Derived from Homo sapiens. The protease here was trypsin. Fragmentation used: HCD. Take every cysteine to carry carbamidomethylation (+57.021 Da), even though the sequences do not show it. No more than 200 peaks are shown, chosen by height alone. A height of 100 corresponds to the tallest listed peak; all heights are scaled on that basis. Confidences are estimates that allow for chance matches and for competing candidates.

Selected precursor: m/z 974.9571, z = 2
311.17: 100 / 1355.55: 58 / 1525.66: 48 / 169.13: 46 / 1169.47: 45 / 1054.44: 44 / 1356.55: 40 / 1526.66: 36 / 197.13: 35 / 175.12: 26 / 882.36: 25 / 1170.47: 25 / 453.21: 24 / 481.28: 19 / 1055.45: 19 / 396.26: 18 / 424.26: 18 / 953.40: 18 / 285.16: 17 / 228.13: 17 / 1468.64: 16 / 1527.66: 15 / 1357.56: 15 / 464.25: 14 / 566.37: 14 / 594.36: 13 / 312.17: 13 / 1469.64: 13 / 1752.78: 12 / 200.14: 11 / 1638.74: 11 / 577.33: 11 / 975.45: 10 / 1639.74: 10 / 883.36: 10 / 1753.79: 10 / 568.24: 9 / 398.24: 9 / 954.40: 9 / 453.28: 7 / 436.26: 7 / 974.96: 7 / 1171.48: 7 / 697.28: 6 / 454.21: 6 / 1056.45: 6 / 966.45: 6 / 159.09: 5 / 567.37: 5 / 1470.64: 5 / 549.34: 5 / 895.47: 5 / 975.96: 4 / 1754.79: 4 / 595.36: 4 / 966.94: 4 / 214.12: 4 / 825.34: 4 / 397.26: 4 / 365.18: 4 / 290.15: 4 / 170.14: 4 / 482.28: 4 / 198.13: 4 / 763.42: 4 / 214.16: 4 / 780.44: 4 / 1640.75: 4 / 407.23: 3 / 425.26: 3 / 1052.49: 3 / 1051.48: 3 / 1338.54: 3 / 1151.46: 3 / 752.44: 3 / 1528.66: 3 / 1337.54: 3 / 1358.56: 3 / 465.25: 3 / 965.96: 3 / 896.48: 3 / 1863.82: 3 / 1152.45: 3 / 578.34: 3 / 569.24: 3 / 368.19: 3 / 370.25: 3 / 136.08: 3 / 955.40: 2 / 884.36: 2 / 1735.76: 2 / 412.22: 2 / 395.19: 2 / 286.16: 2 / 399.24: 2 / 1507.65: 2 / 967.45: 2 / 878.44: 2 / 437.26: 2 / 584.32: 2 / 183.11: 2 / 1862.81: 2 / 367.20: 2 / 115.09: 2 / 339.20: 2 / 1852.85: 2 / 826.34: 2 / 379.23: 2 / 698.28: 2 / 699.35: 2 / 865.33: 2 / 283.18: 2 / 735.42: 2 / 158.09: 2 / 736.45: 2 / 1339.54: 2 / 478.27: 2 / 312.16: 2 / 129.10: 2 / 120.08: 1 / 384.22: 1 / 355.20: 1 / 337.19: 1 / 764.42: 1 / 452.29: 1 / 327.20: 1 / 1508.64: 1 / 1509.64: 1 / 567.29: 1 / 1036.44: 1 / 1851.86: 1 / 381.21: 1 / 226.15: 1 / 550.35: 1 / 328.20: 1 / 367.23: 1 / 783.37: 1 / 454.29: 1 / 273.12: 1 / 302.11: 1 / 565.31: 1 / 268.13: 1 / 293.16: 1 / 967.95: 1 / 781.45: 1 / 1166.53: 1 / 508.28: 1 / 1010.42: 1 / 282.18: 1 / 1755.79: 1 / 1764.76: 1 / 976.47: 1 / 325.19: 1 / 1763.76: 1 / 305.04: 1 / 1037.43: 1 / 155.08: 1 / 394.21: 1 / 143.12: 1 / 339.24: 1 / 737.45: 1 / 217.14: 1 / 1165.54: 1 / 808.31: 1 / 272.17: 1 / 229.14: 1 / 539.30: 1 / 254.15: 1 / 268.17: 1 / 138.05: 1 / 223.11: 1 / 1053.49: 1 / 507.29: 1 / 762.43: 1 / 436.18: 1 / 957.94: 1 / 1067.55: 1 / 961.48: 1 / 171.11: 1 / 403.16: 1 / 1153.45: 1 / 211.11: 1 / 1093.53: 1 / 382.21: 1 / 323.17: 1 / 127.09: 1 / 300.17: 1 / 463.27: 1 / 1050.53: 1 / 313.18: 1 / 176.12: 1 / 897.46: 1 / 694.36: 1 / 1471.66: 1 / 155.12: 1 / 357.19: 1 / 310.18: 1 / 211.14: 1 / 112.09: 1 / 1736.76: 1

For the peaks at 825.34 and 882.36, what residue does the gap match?
A residue mass of 57.02, that of glycine (G), matches the observed gap of 57.02.

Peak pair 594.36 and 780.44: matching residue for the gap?
The residue mass of tryptophan (W) is 186.08, which matches the gap of 186.08.

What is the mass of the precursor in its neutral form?
Computed: 1947.900 Da. Method: (m/z − 1.00728) × 2.

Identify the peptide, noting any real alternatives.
{"PVNLGLWDTAGQEDYDR": "99%"}

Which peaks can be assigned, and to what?
imm R-NH3 (112.09) | imm Y (136.08) | internal-LG-CO (143.12) | y1-NH3 (158.09) | imm W (159.09) | a2 (169.13) | a2 iso1 (170.14) | internal-LG (171.11) | y1 (175.12) | y1 iso1 (176.12) | b2 (197.13) | b2 iso1 (198.13) | internal-NL-CO (200.14) | internal-VN (214.12) | internal-NL (228.13) | internal-NL iso1 (229.14) | y2-NH3 (273.12) | a3 (283.18) | internal-NLG (285.16) | internal-NLG iso1 (286.16) | y2 (290.15) | b3-H2O (293.16) | internal-LW (300.17) | internal-WD (302.11) | b3 (311.17) | b3 iso1 (312.17) | b3 iso2 (313.18) | internal-VNL (327.20) | internal-GLW (357.19) | internal-VNLG (384.22) | a4 (396.26) | a4 iso1 (397.26) | internal-NLGL (398.24) | internal-NLGL iso1 (399.24) | internal-WDT (403.16) | b4-NH3 (407.23) | b4 (424.26) | b4 iso1 (425.26) | y3-NH3 (436.18) | y3 (453.21) | a5 (453.28) | y3 iso1 (454.21) | a5 iso1 (454.29) | b5-H2O (463.27) | b5-NH3 (464.25) | b5-NH3 iso1 (465.25) | b5 (481.28) | b5 iso1 (482.28) | a6 (566.37) | a6 iso1 (567.37) | y4 (568.24) | y4 iso1 (569.24) | b6-NH3 (577.33) | b6-NH3 iso1 (578.34) | b6 (594.36) | b6 iso1 (595.36) | y5 (697.28) | y5 iso1 (698.28) | a7 (752.44) | b7-H2O (762.43) | b7-NH3 (763.42) | b7-NH3 iso1 (764.42) | b7 (780.44) | b7 iso1 (781.45) | y6-NH3 (808.31) | y6 (825.34) | y6 iso1 (826.34) | y7-NH3 (865.33) | b8-NH3 (878.44) | y7 (882.36) | y7 iso1 (883.36) | y7 iso2 (884.36) | b8 (895.47) | b8 iso1 (896.48) | y8 (953.40) | y8 iso1 (954.40) | y8 iso2 (955.40) | precursor-H2O(2+) (965.96) | precursor-NH3(2+) (966.45) | precursor-NH3(2+) iso1 (966.94) | precursor-NH3(2+) iso2 (967.45) | precursor-NH3(2+) iso3 (967.95) | precursor(2+) (974.96) | precursor(2+) iso1 (975.45) | precursor(2+) iso2 (975.96) | precursor(2+) iso3 (976.47) | y9-H2O (1036.44) | y9-NH3 (1037.43) | b10-NH3 (1050.53) | y9 (1054.44) | y9 iso1 (1055.45) | y9 iso2 (1056.45) | b10 (1067.55) | y10-H2O (1151.46) | y10 (1169.47) | y10 iso1 (1170.47) | y10 iso2 (1171.48) | y11-H2O (1337.54) | y11-H2O iso1 (1338.54) | y11-H2O iso2 (1339.54) | y11 (1355.55) | y11 iso1 (1356.55) | y11 iso2 (1357.56) | y11 iso3 (1358.56) | y12 (1468.64) | y12 iso1 (1469.64) | y12 iso2 (1470.64) | y13-H2O (1507.65) | y13-H2O iso1 (1508.64) | y13-H2O iso2 (1509.64) | y13 (1525.66) | y13 iso1 (1526.66) | y13 iso2 (1527.66) | y13 iso3 (1528.66) | y14 (1638.74) | y14 iso1 (1639.74) | y14 iso2 (1640.75) | y15-NH3 (1735.76) | y15-NH3 iso1 (1736.76) | y15 (1752.78) | y15 iso1 (1753.79) | y15 iso2 (1754.79) | y15 iso3 (1755.79) | y16 (1851.86) | y16 iso1 (1852.85)

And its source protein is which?
Ras-related C3 botulinum toxin substrate 1 (RAC1, P63000), residues 50 to 66; number of other genes with the same peptide: 2.

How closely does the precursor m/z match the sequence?
Compared with the calculated m/z (974.9554), the error amounts to +1.7 ppm.

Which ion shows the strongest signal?
You are looking at b3 at m/z 311.17, which corresponds to the first 3 residues (PVN), charge 1+.